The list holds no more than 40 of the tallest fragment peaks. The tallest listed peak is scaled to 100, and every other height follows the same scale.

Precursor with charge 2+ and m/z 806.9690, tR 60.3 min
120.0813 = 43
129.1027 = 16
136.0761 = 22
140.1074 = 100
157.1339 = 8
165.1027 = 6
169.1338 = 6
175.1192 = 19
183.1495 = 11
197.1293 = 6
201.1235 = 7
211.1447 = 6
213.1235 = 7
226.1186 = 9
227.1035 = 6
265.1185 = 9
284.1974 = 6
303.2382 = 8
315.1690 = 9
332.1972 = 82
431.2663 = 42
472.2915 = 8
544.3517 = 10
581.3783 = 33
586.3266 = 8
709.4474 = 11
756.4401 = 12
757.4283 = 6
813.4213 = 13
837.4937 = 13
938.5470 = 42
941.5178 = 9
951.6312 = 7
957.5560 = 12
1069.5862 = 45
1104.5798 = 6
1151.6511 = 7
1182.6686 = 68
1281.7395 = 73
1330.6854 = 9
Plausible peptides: {"FK[+56.0262]VLMTQQPRPVL": 0.90}
PTMs: propionylation on K2
Calculated mass: 1611.9171 Da
Mass error: +4.0 ppm
Matched intensity: 59%
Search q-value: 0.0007
From protein: H/ACA ribonucleoprotein complex subunit 3 (NOP10, Q9NPE3)
Protein's organism: Homo sapiens
Measured neutral mass: 1611.923 Da
Order taken from the database: F1-K2, P9-L13
Fragment annotation:
120.0813 = 43 = Imm-F
129.1027 = 16 = ?
136.0761 = 22 = ?
140.1074 = 100 = ?
157.1339 = 8 = ?
165.1027 = 6 = ?
169.1338 = 6 = int(PV-CO)
175.1192 = 19 = ?
183.1495 = 11 = ?
197.1293 = 6 = int(PV)
201.1235 = 7 = ?
211.1447 = 6 = ?
213.1235 = 7 = ?
226.1186 = 9 = int(QP)
227.1035 = 6 = ?
265.1185 = 9 = ?
284.1974 = 6 = int(K[+56.0262]V)
303.2382 = 8 = ?
315.1690 = 9 = b2-NH3
332.1972 = 82 = b2
431.2663 = 42 = b3
472.2915 = 8 = ?
544.3517 = 10 = b4
581.3783 = 33 = y5
586.3266 = 8 = ?
709.4474 = 11 = ?
756.4401 = 12 = ?
757.4283 = 6 = ?
813.4213 = 13 = ?
837.4937 = 13 = y7
938.5470 = 42 = y8
941.5178 = 9 = ?
951.6312 = 7 = ?
957.5560 = 12 = ?
1069.5862 = 45 = y9
1104.5798 = 6 = ?
1151.6511 = 7 = ?
1182.6686 = 68 = y10
1281.7395 = 73 = y11
1330.6854 = 9 = ?

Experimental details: Sample origin: Homo sapiens. Sample conditions: strain: U2OS; material: cells (histone gel bands from total extract). Digestion of the proteins employed trypsin. The peptide ions were fragmented by HCD; the mass spectrometer was Q Exactive HF.